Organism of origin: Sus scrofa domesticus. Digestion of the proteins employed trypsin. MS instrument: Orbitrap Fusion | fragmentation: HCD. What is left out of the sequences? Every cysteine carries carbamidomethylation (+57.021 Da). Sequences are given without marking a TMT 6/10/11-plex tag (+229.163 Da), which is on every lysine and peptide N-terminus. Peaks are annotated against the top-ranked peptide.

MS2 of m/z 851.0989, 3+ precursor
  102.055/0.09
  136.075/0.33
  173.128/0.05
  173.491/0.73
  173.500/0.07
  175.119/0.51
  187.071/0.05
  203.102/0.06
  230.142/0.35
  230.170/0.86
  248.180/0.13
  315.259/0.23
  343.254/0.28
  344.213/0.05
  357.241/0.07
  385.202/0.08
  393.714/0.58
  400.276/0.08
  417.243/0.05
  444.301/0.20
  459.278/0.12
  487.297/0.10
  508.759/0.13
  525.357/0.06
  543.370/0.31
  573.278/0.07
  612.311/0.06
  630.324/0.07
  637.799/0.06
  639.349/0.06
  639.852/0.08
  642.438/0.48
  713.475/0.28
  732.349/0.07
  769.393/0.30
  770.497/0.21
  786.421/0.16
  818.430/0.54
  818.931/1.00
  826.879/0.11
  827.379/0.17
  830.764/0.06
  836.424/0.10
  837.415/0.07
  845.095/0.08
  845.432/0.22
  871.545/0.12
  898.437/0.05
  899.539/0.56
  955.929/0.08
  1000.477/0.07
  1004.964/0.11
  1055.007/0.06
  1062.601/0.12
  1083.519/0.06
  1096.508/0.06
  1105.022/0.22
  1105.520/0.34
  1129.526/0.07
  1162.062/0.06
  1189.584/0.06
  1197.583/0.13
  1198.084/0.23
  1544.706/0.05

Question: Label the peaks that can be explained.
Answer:
102.055,imm(E)
136.075,imm(Y)
175.119,y1
187.071,int. GE
230.142,y3++
230.170,whole tag
315.259,a1
343.254,b1
385.202,y6-NH3++
393.714,y6++
444.301,b2
459.278,y3
508.759,y8++
525.357,b3-H2O
543.370,b3
573.278,y9++
612.311,int. PTEQR
637.799,y10++
642.438,b4
713.475,b5
769.393,y6-NH3
770.497,b6
786.421,y6
826.879,y13++
827.379,y13++ iso1
845.095,parent-H2O+++
845.432,parent-H2O+++ iso1
871.545,a7
898.437,y7-NH3
899.539,b7
1004.964,y17++
1062.601,b8
1096.508,y19-NH3++
1105.022,y19++
1105.520,y19++ iso1

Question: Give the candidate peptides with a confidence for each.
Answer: {"ITVVAGEYNTEETEPTEQRR": "near certain, 99%"}

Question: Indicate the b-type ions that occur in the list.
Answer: b1, b2, b3, b4, b5, b6, b7 and b8.

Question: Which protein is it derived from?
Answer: Coagulation factor IX (F9, P16293), residues 231 to 250.

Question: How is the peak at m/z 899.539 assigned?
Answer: At m/z 899.539: b7, corresponding to the first 7 residues (ITVVAGE), charge 1+.

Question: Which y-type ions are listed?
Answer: y1, y3, y6, y8, y9, y10, y13, y17 and y19.